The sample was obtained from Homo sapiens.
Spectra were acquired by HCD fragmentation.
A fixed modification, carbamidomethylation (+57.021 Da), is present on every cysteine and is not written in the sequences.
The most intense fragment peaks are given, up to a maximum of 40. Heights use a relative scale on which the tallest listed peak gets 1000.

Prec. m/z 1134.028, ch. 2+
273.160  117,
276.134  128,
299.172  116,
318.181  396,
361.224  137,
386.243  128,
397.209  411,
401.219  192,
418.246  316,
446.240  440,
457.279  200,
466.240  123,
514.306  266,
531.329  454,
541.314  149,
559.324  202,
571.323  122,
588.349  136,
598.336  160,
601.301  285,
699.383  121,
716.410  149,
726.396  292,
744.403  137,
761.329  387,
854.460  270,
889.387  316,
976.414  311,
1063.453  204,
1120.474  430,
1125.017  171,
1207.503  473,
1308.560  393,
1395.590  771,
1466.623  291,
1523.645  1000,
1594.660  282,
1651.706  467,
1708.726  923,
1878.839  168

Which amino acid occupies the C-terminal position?
Lysine (K)

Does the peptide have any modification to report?
No modification to report.

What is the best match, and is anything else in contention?
GLFAGLGGAGASTSGSSGACGFSYK
Est. probability: 0.99

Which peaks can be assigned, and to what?
* 276.134 = int(FAG)
* 299.172 = int(AGLG)
* 318.181 = b3
* 397.209 = y3
* 418.246 = a5
* 446.240 = b5
* 531.329 = a6
* 541.314 = b6-H2O
* 559.324 = b6
* 598.336 = b7-H2O
* 601.301 = y5
* 716.410 = a9
* 726.396 = b9-H2O
* 744.403 = b9
* 761.329 = y6
* 854.460 = b11-H2O
* 889.387 = y8
* 976.414 = y9
* 1063.453 = y10
* 1120.474 = y11
* 1125.017 = parent-H2O++
* 1207.503 = y12
* 1308.560 = y13
* 1395.590 = y14
* 1466.623 = y15
* 1523.645 = y16
* 1651.706 = y18
* 1708.726 = y19
* 1878.839 = y21

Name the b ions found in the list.
b3, b5, b6 and b9.